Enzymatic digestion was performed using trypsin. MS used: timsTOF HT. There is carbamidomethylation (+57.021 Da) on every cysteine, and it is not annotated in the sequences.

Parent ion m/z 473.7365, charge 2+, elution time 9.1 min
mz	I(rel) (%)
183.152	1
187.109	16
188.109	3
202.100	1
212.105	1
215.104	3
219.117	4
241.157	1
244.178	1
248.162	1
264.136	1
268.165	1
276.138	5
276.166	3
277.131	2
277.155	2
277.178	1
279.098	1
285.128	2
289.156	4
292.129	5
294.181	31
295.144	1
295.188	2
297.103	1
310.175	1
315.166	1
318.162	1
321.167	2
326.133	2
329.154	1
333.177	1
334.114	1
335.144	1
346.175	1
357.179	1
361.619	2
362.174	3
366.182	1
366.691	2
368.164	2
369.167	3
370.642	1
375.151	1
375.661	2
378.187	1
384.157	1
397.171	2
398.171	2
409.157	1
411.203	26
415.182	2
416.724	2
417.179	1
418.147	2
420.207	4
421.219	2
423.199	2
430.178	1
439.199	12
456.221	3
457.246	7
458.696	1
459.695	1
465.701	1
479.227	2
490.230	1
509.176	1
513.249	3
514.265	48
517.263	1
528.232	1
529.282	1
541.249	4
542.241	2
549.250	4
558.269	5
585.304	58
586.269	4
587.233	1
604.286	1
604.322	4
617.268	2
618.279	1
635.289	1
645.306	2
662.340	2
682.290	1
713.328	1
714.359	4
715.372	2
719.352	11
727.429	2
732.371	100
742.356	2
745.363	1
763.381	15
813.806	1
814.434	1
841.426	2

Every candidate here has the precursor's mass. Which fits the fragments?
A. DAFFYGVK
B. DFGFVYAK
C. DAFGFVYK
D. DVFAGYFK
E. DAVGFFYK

Candidate D: DVFAGYFK. Matched b and y ions: 0 for A, 0 for B, 1 for C, 9 for D and 4 for E.

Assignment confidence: confident, 98%
Fragment assignments: 294.181 y2; 457.246 y3; 514.265 y4; 585.304 y5; 732.371 y6; 366.691 y6(2+); 215.104 b2; 362.174 b3; 490.230 b5; 277.155 y2-NH3; 635.289 b6-H2O; 187.109 a2; 292.129 internal AGY; 368.164 internal GYF; 439.199 internal FAGY